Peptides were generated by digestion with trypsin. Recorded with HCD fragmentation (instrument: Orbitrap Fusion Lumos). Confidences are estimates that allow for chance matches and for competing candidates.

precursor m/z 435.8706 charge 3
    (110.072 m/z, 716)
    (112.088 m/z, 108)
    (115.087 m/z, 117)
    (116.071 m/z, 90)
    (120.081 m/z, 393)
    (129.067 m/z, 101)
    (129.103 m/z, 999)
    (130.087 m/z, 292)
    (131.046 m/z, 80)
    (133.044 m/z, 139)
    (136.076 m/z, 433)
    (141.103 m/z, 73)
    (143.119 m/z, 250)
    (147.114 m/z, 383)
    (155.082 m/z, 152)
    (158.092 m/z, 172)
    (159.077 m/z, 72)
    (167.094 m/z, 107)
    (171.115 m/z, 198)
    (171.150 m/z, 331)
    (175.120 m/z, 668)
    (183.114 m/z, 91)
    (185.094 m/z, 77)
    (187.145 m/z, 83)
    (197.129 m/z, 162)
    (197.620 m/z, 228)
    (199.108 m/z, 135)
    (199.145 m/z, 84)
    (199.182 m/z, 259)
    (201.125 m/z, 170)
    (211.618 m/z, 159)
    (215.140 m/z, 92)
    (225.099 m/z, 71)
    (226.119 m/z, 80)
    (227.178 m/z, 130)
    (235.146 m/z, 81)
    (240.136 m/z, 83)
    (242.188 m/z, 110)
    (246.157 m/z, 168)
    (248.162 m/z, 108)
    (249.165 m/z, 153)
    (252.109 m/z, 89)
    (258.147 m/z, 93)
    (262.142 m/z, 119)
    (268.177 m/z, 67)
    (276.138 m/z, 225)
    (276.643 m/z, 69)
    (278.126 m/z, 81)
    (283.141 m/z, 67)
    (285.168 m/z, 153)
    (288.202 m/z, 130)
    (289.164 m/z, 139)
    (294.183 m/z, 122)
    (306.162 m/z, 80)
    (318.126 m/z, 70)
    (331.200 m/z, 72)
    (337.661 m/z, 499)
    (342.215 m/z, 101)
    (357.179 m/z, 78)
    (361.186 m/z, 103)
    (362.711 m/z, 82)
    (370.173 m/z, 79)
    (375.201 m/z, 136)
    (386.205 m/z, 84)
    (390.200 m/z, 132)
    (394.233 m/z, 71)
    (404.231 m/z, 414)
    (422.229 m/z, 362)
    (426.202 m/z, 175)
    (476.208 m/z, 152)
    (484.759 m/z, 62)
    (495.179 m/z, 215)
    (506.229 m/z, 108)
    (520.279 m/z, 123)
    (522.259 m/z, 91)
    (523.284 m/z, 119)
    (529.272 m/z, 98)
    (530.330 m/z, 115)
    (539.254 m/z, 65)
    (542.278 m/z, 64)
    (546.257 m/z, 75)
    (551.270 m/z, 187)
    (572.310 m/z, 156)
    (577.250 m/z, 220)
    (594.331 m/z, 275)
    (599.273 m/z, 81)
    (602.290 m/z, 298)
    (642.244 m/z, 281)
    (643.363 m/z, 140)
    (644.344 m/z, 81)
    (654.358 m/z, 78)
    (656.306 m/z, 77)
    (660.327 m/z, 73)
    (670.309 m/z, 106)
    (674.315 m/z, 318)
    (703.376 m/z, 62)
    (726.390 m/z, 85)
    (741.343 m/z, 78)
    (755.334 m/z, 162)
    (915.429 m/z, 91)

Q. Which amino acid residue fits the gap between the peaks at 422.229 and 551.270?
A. The gap amounts to 129.041; the matching residue is glutamate (E) at residue mass 129.043.

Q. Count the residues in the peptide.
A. A total of 9 residues.

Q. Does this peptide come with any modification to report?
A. Yes, it is modified: carbamidomethylation on C7 and carbamidomethylation on C8.

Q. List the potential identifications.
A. {"RQHELFC(cam)C(cam)R": "very high, 99%"}

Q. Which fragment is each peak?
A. 110.072 is H immonium | 112.088 is R-NH3 immonium | 120.081 is F immonium | 133.044 is C(cam) immonium | 158.092 is y(1)-NH3+ | 175.120 is y(1)+ | 211.618 is b(3)++ | 276.138 is b(4)++ | 285.168 is b(2)+ | 318.126 is y(2)-NH3+ | 390.200 is ELF internal | 394.233 is a(3)+ | 422.229 is b(3)+ | 495.179 is y(3)+ | 551.270 is b(4)+ | 642.244 is y(4)+ | 755.334 is y(5)+

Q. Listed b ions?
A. b2, b3 and b4.

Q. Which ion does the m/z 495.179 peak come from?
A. m/z 495.179 = y(3)+; the last 3 residues (CCR), charge 1+.